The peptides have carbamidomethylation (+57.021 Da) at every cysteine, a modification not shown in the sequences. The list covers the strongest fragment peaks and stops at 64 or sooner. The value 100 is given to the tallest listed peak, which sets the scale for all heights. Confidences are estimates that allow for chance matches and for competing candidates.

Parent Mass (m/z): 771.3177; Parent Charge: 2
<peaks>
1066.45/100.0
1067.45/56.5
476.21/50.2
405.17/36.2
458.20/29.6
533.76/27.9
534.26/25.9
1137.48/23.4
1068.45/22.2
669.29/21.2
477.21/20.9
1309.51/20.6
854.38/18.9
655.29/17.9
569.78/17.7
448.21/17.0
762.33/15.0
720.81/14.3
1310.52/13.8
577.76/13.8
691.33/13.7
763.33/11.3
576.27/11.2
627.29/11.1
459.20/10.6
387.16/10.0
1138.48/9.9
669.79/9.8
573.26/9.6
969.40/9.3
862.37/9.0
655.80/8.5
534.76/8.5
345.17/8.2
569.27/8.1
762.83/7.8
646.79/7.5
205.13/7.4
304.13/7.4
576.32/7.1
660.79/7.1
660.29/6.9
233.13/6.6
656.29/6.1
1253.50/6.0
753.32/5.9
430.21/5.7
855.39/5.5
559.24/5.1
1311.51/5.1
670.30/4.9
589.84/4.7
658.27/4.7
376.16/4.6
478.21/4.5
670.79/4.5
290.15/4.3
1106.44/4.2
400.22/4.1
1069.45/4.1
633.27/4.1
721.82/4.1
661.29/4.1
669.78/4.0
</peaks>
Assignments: y4 (576.27) | y5 (691.33) | y6 (854.38) | y7 (969.40) | y8 (1066.45) | y8++ (533.76) | y9 (1137.48) | y9++ (569.27) | y11 (1309.51) | y11++ (655.29) | y12++ (720.81) | b2 (233.13) | b3 (290.15) | b4 (405.17) | b5 (476.21) | b6 (573.26) | b12++ (669.29) | y4-NH3 (559.24) | b4-H2O (387.16) | b5-H2O (458.20) | a5 (448.21) | p-H2O++ (762.33) | b5-H2O isotope (459.20) | b5 isotope (477.21) | y6 isotope (855.39) | y8 isotope (1067.45) | y9 isotope (1138.48) | y11 isotope (1310.52)
Proposed peptide: TMGDAPDYDRSQW
How sure: 99%
Also possible: none in contention
Matched intensity: 68%
Bonds covered: 10 of 12
Neutral mass: 1540.621 Da

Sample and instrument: The biological material was derived from Homo sapiens. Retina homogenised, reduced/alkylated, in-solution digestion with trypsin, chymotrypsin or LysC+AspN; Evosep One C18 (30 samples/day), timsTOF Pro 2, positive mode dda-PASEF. Recorded for this sample: material: neural retina; clinical group: healthy (no visual impairment). The proteins underwent chymotrypsin digestion. Recorded on timsTOF Pro 2. The fragment scans are low resolution (about ±0.5 m/z).